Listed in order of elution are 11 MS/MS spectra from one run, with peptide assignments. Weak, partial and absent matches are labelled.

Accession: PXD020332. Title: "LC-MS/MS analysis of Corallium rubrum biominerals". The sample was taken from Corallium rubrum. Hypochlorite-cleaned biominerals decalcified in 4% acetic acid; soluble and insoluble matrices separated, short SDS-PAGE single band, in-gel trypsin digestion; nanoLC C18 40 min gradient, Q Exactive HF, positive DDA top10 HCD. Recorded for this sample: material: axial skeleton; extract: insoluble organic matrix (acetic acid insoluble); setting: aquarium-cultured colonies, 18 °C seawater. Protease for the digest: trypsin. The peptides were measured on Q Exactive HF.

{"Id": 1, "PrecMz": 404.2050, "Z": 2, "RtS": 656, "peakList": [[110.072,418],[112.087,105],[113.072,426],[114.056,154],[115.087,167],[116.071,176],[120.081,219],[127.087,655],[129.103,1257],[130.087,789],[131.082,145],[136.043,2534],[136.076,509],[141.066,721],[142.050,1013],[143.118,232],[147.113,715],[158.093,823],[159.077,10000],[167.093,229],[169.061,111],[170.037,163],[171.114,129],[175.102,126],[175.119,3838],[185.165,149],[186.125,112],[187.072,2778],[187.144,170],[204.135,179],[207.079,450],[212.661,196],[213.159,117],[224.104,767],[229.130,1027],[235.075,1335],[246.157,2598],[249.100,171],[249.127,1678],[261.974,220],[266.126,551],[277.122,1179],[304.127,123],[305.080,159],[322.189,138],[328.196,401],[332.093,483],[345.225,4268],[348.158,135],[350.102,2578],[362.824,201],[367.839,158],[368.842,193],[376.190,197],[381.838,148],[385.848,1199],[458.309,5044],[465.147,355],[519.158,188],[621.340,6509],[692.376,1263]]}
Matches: {"DAM(+31.99)LVAR": 0.90}
Peaks accounted for: 112.087: Imm-R-NH3 | 143.118: internal-VA-CO | 158.093: y1-NH3 | 159.077: a2 | 169.061: b2-H2O | 171.114: internal-VA | 175.119: y1 | 185.165: internal-LV-CO | 187.072: b2 | 207.079: internal-AM(+31.99)-CO | 213.159: internal-LV | 229.130: y2-NH3 | 235.075: internal-AM(+31.99) | 246.157: y2 | 249.127: internal-M(+31.99)L-CO | 277.122: internal-M(+31.99)L | 328.196: y3-NH3 | 332.093: b3-H2O | 345.225: y3 | 348.158: internal-AM(+31.99)L | 350.102: b3 | 376.190: internal-M(+31.99)LV | 458.309: y4 | 621.340: y5 | 692.376: y6

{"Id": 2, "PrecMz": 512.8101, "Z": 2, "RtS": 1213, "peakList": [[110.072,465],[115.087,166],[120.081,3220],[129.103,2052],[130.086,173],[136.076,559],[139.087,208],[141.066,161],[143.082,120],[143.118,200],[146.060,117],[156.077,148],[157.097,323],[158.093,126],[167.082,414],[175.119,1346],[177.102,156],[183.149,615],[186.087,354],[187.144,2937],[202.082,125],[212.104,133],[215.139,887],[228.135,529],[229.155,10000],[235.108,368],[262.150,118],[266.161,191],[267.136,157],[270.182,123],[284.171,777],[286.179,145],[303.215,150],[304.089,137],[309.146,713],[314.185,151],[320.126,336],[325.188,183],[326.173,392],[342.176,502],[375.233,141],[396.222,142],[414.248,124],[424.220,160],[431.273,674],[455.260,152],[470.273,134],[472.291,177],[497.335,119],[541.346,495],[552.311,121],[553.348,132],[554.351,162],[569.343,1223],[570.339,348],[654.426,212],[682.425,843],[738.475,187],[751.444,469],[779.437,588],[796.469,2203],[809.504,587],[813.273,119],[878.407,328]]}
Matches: {"KVGQGVINPL": 0.70}
Peaks accounted for: 229.155: y2 | 270.182: internal-GVI | 325.188: y3-H2O | 326.173: y3-NH3 | 342.176: internal-VGQG | 396.222: b4-NH3 | 470.273: b5 | 541.346: a6 | 552.311: b6-NH3 | 569.343: b6 | 654.426: a7 | 682.425: b7 | 779.437: b8-NH3 | 796.469: b8

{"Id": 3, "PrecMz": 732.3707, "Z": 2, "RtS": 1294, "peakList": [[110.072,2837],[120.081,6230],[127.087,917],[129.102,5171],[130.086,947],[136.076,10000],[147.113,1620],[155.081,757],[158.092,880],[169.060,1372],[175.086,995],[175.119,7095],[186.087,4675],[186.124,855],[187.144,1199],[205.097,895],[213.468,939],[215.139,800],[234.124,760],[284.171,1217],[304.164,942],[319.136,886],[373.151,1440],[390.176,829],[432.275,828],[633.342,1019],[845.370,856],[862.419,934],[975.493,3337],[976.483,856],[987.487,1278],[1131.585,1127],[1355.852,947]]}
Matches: {"ANFGVLNDW(+15.99)QKR": 0.70}
Peaks accounted for: 120.081: Imm-F | 158.092: a2 | 169.060: b2-NH3 | 175.119: y1 | 186.087: b2 | 205.097: internal-FG | 304.164: internal-FGV | 319.136: internal-NFG | 373.151: b4-NH3 | 390.176: b4 | 633.342: y4 | 862.419: y6 | 975.493: y7 | 1131.585: y9

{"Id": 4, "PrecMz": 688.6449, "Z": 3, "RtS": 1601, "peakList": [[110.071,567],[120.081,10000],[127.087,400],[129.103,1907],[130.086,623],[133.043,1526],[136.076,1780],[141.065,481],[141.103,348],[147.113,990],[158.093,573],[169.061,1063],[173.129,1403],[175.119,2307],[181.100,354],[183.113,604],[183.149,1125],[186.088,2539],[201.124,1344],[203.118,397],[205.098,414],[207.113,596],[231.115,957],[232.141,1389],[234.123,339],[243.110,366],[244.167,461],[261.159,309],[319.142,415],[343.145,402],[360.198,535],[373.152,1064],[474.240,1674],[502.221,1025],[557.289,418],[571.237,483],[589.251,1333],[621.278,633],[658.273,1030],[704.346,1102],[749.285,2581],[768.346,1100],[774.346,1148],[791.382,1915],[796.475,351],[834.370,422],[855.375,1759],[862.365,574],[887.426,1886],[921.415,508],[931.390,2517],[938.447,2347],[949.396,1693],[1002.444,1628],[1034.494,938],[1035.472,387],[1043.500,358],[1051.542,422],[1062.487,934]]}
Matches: {"(+57.02)-RQC(+57.02)SC(+57.02)ISIFSFM(+15.99)NQGR": 0.75}
Peaks accounted for: 120.081: Imm-F | 133.043: Imm-C(cam) | 158.093: y1-NH3 | 173.129: internal-IS-CO | 175.119: y1 | 183.113: internal-IS-H2O | 186.088: internal-QG | 201.124: internal-IS | 232.141: y2 | 243.110: internal-NQ | 261.159: internal-IF | 360.198: y3 | 474.240: y4 | 502.221: b3 | 571.237: b4-H2O | 589.251: b4 | 621.278: y5 | 704.346: y6-CH4SO | 749.285: b5 | 768.346: y6 | 791.382: y7-CH4SO | 834.370: a6 | 855.375: y7 | 862.365: b6 | 931.390: b7-H2O | 938.447: y8-CH4SO | 949.396: b7 | 1002.444: y8 | 1034.494: a8 | 1062.487: b8

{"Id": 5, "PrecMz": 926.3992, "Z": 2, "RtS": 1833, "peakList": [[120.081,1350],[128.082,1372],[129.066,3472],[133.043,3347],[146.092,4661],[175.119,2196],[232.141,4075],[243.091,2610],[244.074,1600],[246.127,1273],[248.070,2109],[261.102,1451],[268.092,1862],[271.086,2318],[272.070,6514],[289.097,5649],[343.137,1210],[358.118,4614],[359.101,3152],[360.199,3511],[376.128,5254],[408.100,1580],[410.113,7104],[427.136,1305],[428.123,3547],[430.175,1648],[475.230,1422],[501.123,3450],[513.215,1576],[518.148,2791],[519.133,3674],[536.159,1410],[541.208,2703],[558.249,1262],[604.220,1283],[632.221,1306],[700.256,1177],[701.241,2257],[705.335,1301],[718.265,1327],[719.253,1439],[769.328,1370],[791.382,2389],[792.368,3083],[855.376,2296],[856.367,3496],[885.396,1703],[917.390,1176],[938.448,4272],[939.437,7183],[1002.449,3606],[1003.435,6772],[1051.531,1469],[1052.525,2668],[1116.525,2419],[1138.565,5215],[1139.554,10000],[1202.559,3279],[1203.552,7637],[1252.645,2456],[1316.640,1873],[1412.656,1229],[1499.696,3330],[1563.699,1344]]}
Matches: {"QC(+57.02)SC(+57.02)ISIFSFM(+15.99)N(+0.98)QGR": 0.95, "QC(+57.02)SC(+57.02)ISIFSFM(+15.99)NQ(+0.98)GR": 0.05}
Peaks accounted for (first sequence): 120.081: Imm-F | 133.043: Imm-C(cam) | 175.119: y1 | 232.141: y2 | 248.070: internal-C(+57.02)S | 261.102: a2 | 271.086: b2-H2O | 272.070: b2-NH3 | 289.097: b2 | 358.118: b3-H2O | 359.101: b3-NH3 | 360.199: y3 | 376.128: b3 | 408.100: internal-C(+57.02)SC(+57.02) | 475.230: y4 | 518.148: b4-H2O | 519.133: b4-NH3 | 536.159: b4 | 632.221: b5-NH3 | 705.335: y6-CH4SO | 718.265: b6-H2O | 719.253: b6-NH3 | 769.328: y6 | 792.368: y7-CH4SO | 856.367: y7 | 917.390: p-H2O++ | 939.437: y8-CH4SO | 1003.435: y8 | 1052.525: y9-CH4SO | 1116.525: y9 | 1139.554: y10-CH4SO | 1203.552: y10 | 1316.640: y11 | 1499.696: y13-CH4SO | 1563.699: y13

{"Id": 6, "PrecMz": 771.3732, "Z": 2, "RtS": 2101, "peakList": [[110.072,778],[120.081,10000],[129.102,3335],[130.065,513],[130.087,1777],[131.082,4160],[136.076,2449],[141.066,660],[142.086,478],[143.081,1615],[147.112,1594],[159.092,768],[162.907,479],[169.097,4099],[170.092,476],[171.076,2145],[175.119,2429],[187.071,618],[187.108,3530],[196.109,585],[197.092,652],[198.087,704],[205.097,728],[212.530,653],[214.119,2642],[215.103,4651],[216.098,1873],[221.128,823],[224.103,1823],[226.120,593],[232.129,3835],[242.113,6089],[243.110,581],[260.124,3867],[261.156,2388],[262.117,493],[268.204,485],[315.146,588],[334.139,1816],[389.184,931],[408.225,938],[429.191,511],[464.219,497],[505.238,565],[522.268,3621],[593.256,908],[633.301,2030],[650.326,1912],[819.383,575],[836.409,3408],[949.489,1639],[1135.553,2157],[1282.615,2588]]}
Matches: {"(+57.02)-TTFGEIWQNFNK": 0.70}
Peaks accounted for: 120.081: Imm-F | 129.102: y1-H2O | 130.087: y1-NH3 | 131.082: a1 | 147.112: y1 | 159.092: Imm-W | 187.071: internal-GE | 205.097: internal-FG | 232.129: a2 | 242.113: b2-H2O | 243.110: internal-QN | 260.124: b2 | 261.156: y2 | 262.117: internal-NF | 315.146: internal-WQ | 334.139: internal-FGE | 389.184: b3-H2O | 408.225: y3 | 429.191: internal-WQN | 505.238: y4-NH3 | 522.268: y4 | 593.256: b5 | 633.301: y5-NH3 | 650.326: y5 | 819.383: y6-NH3 | 836.409: y6 | 949.489: y7 | 1135.553: y9 | 1282.615: y10

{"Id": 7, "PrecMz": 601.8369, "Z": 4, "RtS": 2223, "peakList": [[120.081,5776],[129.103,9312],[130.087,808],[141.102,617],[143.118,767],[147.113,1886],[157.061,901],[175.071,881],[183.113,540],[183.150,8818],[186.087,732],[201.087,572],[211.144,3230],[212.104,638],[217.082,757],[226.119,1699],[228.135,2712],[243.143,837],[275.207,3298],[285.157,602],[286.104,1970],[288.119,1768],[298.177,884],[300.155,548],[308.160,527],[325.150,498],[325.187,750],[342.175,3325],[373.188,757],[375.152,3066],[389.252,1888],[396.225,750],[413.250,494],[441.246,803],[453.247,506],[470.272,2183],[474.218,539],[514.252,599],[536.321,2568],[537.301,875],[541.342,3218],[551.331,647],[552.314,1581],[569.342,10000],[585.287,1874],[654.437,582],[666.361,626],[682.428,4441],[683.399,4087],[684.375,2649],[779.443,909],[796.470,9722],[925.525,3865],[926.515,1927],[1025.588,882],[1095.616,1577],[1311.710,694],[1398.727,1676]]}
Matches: unidentified

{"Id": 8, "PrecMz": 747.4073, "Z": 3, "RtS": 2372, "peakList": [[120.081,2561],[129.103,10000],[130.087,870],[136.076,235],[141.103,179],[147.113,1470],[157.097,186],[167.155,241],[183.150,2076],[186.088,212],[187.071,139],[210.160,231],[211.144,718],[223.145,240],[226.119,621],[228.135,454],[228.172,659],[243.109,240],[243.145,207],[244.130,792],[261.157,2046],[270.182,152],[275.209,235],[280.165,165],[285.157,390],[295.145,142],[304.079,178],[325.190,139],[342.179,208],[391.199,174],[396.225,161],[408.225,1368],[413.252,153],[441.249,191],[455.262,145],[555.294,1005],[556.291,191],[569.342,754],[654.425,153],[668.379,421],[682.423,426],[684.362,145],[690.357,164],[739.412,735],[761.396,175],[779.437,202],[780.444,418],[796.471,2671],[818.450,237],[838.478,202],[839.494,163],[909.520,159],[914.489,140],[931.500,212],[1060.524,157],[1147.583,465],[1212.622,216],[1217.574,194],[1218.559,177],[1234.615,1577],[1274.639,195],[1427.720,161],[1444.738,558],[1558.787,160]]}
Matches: {"KVGQGVINPLSSEAVALFFNK plus a sodium ion in place of a proton (+21.982 Da), site not determined": 0.90}
Peaks accounted for: 120.081: Imm-F | 129.103: y1-H2O | 130.087: y1-NH3 | 147.113: y1 | 157.097: internal-VG | 186.088: internal-GQ | 210.160: b2-H2O | 211.144: b2-NH3 | 228.135: internal-IN | 228.172: b2 | 243.109: internal-GQG | 243.145: y2-H2O | 244.130: y2-NH3 | 261.157: y2 | 270.182: internal-GVI | 285.157: internal-VGQ | 295.145: internal-FF | 325.190: internal-INP | 342.179: internal-VGQG | 391.199: y3-NH3 | 396.225: b4-NH3 | 408.225: y3 | 413.252: b4 | 455.262: y8++ | 555.294: y4 | 569.342: b6 | 668.379: y5 | 682.423: b7 | 739.412: y6 | 779.437: b8-NH3 | 796.471: b8 | 838.478: y7 | 909.520: y8 | 914.489: y17++ | 1147.583: y10 | 1217.574: y11-NH3 | 1234.615: y11 | 1427.720: y13-NH3 | 1444.738: y13 | 1558.787: y14

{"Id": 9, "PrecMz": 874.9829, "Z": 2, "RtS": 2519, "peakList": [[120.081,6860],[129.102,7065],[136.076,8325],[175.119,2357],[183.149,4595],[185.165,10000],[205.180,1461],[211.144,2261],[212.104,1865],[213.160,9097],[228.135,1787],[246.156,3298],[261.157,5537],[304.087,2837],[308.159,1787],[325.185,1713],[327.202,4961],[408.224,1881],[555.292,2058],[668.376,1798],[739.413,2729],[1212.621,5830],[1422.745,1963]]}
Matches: {"VINPLSSEAVALFFNK": 0.99}
Peaks accounted for: 120.081: Imm-F | 129.102: y1-H2O | 183.149: internal-PL-CO | 185.165: a2 | 211.144: internal-PL | 212.104: internal-NP | 213.160: b2 | 228.135: internal-IN | 261.157: y2 | 325.185: internal-INP | 327.202: b3 | 408.224: y3 | 555.292: y4 | 668.376: y5 | 739.413: y6 | 1212.621: y11

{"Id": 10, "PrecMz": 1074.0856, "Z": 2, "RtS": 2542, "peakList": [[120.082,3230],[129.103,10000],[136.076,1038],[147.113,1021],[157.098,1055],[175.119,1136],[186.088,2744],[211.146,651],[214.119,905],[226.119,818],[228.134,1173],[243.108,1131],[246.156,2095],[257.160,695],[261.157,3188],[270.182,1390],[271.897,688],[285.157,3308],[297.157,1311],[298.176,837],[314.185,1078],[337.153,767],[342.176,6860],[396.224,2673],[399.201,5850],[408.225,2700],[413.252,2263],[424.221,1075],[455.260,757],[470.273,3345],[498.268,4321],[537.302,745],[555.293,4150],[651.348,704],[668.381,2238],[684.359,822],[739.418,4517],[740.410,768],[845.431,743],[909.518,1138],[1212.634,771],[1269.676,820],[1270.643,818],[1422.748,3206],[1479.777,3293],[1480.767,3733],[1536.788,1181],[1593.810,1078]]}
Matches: {"(+57.02)-VGQGVINPLSSEAVALFFNK": 0.90}
Peaks accounted for: 120.082: Imm-F | 129.103: a1 | 147.113: y1 | 157.098: b1 | 186.088: internal-GQ | 211.146: internal-PL | 214.119: b2 | 228.134: internal-IN | 243.108: internal-GQG | 261.157: y2 | 270.182: internal-GVI | 285.157: internal-QGV | 298.176: internal-PLS | 314.185: a3 | 342.176: b3 | 399.201: b4 | 408.225: y3 | 470.273: a5 | 498.268: b5 | 555.293: y4 | 651.348: y5-NH3 | 668.381: y5 | 739.418: y6 | 909.518: y8 | 1212.634: y11 | 1422.748: y13 | 1479.777: b15 | 1480.767: b15 isotope | 1536.788: y14

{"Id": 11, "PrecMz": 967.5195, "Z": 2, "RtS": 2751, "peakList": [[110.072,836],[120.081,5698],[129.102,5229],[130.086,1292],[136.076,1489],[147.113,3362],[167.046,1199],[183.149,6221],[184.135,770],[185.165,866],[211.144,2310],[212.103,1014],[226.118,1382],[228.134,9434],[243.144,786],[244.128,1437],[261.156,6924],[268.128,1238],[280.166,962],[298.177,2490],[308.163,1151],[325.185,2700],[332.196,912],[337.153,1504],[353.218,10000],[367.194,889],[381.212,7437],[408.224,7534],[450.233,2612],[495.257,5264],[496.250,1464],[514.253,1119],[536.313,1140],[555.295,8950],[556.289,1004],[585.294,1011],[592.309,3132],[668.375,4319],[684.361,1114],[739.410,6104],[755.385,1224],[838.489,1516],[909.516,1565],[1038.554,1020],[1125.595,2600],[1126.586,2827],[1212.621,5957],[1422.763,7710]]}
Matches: {"QGVINPLSSEAVALFFNK": 0.98}
Peaks accounted for: 120.081: Imm-F | 129.102: y1-H2O | 130.086: y1-NH3 | 147.113: y1 | 183.149: internal-PL-CO | 211.144: internal-PL | 212.103: internal-NP | 228.134: internal-IN | 243.144: y2-H2O | 244.128: y2-NH3 | 261.156: y2 | 268.128: b3-NH3 | 280.166: internal-PLS-H2O | 298.177: internal-PLS | 325.185: internal-INP | 332.196: internal-ALF | 381.212: b4-NH3 | 408.224: y3 | 495.257: b5-NH3 | 514.253: internal-PLSSE | 555.295: y4 | 592.309: b6-NH3 | 668.375: y5 | 739.410: y6 | 838.489: y7 | 909.516: y8 | 1038.554: y9 | 1125.595: y10 | 1212.621: y11 | 1422.763: y13